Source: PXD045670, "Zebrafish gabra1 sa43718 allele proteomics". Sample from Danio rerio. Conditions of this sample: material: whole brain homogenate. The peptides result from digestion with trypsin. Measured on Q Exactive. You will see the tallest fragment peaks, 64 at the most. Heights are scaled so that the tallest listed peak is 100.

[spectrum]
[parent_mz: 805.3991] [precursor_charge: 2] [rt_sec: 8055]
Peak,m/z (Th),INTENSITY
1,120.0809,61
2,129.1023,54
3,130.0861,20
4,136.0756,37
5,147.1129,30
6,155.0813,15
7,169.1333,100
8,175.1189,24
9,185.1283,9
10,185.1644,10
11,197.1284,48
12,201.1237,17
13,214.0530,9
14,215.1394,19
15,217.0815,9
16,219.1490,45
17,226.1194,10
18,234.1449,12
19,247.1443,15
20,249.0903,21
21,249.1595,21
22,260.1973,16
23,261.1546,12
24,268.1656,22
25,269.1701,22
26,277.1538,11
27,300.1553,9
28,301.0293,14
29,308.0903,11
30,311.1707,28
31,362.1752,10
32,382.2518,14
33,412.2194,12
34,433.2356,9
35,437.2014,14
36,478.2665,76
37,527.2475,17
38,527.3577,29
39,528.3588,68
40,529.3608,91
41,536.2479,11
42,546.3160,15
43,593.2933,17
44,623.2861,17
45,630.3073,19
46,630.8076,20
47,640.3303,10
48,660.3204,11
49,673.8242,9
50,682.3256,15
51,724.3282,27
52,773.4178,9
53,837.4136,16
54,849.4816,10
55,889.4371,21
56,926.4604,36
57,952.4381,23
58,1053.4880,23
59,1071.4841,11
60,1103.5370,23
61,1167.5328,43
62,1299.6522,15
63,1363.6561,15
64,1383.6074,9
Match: FVPVNTDLTSM[Oxidation]QNK
Confidence in the match: very strong
Also possible: none found
Modifications: oxidation on M11
Formula: C69H112N18O24S
Theoretical neutral mass: 1608.7818 Da
Precursor mass error: +1.2 ppm
Explained intensity: 37%
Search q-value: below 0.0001
Source protein: Guanine nucleotide-binding protein-like 3 (gnl3, Q6DRP2)
Taxon: Danio rerio
Stretches of unproven order: F1-V2, P3-V4, M11-Q12
Fragment ions: 120.0809 is immonium F, 129.1023 is y1-H2O, 219.1490 is a2, 1167.5328 is y10, 147.1129 is y1, 311.1707 is int. PVN, 724.3282 is y6, 952.4381 is y8, 1103.5370 is y10-CH4SO, 1053.4880 is y9, 130.0861 is y1-NH3, 623.2861 is y5, 527.2475 is y9^2+, 837.4136 is y7, 247.1443 is b2, 682.3256 is y12^2+, 1299.6522 is y12-CH4SO, 1363.6561 is y12, 412.2194 is int. PVNT, 261.1546 is y2, 536.2479 is y4, 640.3303 is int. PVNTDL, 773.4178 is y7-CH4SO, 673.8242 is y12-NH3^2+